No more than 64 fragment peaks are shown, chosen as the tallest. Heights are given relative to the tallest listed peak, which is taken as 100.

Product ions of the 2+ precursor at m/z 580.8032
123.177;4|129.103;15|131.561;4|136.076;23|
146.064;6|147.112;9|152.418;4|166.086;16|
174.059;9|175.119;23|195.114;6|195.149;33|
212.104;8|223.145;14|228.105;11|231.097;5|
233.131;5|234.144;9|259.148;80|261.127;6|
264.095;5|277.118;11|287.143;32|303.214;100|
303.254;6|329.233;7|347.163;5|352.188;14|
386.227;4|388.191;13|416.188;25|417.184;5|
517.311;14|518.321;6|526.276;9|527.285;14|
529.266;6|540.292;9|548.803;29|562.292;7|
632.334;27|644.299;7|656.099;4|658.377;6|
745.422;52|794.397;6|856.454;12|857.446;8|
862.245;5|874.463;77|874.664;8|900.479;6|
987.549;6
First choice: [Delta:H(2)C(2)]-M[Oxidation]LELDVDKR (0.90)
Modified residues: an acetaldehyde adduct on the N-terminus and oxidation on M1
Monoisotopic mass: 1159.5907 Da
Precursor mass error: +1.0 ppm
Intensity explained: 67%
Species: Homo sapiens
Neutral mass: 1159.592 Da
Matched peaks:
146.064  a1
174.059  b1
175.119  y1
223.145  b2-CH4SO
259.148  a2
287.143  b2
303.214  y2
352.188  b3-CH4SO
388.191  a3
416.188  b3
517.311  y4
529.266  b4
548.803  parent-CH4SO++
632.334  y5
644.299  b5
745.422  y6
794.397  b7-CH4SO
856.454  y7-H2O
857.446  y7-NH3
874.463  y7
987.549  y8

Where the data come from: Organism(s): Homo sapiens. Conditions of this sample: treatment: GSK3 beta + SAPK4 (MAPK13) + CK1 delta kinases. Digestion was done with trypsin. Fragment spectra were generated by HCD and measured on Orbitrap Exploris 480.